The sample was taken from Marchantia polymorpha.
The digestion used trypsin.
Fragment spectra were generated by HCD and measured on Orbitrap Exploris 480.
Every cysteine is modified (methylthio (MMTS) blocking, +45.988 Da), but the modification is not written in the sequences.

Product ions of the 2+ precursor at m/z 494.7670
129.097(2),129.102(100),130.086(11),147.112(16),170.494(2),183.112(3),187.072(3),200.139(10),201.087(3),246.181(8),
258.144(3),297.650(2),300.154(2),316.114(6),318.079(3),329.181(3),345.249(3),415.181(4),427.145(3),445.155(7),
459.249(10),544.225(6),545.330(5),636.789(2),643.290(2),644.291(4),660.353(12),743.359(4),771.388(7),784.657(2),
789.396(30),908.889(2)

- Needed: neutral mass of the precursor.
  M = (m/z − 1.00728) × 2 = 987.519 Da.

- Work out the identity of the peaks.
  y1+ +K = 147.112; y2+ +V = 246.181; y3+ +V = 345.249; y5+ +AE = 545.330; y6+ +D = 660.353; y7+ +E = 789.396; y8++ +K = 459.249; b2+ +AK = 200.139; b3+ +E = 329.181; b6+ +DAE = 644.291; b7+ +V = 743.359; y1-H2O+ = 129.102; y1-NH3+ = 130.086; y7-H2O+ = 771.388; b2-NH3+ = 183.112; internal-DA = 187.072; internal-AE = 201.087; internal-KE = 258.144; internal-AEV = 300.154; internal-EDA = 316.114; internal-DAEV = 415.181; internal-EDAE = 445.155

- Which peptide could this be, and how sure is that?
  AKEDAEVVK [99%]

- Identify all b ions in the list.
  b2, b3, b6 and b7.

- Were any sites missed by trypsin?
  Yes; the enzyme missed 1, after K2.

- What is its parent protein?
  Uncharacterized protein (AXG93_4888s1070, A0A176VH96), residues 133 to 141.

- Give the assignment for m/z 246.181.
  m/z 246.181 is y2+: the last 2 residues (VK), charge 1+.